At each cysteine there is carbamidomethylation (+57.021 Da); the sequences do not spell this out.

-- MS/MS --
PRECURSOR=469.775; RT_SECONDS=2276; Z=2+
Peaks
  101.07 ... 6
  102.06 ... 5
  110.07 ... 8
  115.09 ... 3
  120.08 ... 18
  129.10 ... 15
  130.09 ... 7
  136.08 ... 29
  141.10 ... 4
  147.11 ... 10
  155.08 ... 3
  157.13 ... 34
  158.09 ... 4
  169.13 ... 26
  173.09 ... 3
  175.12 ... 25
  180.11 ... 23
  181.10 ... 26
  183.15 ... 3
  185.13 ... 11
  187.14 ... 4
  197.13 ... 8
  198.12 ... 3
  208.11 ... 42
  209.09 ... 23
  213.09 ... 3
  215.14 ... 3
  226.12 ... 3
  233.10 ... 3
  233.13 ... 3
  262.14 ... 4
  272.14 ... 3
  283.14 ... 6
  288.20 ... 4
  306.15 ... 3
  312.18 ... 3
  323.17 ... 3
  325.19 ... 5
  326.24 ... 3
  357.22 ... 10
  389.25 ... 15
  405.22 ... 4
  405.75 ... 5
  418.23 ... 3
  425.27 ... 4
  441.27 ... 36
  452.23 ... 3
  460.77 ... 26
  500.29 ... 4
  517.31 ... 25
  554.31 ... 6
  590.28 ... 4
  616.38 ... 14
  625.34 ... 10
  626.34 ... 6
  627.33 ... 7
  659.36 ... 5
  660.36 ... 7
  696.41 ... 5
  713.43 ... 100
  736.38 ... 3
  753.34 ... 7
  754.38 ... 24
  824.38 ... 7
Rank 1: QPPVQTIR (99%)
Modified residues: none
Molecular formula: C41H71N13O12
Intensity explained: 49%
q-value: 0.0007
From protein: Putative cuticle protein (BmorCPH28, C0H6I4)
Position in protein: 96-103
Organism: Bombyx mori
Peak labels:
713.43,y6
208.11,b2-H2O
460.77,prec-H2O++
169.13,internal PV-CO
175.12,y1
517.31,y4
209.09,b2-NH3
389.25,y3
616.38,y5
357.22,y6++
197.13,internal PV
101.07,a1
405.75,y7++
325.19,internal PVQ
288.20,y2
500.29,y4-NH3
187.14,internal TI-CO
158.09,y1-NH3
306.15,b3-NH3
198.12,a2
226.12,b2
215.14,internal TI
323.17,b3

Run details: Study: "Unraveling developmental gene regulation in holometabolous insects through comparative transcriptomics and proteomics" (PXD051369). Origin (species): Bombyx mori. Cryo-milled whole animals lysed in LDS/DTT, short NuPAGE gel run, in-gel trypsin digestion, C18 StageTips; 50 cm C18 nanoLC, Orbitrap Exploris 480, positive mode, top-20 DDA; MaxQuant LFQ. The digesting enzyme was trypsin. Recorded with HCD fragmentation (instrument: Orbitrap Exploris 480).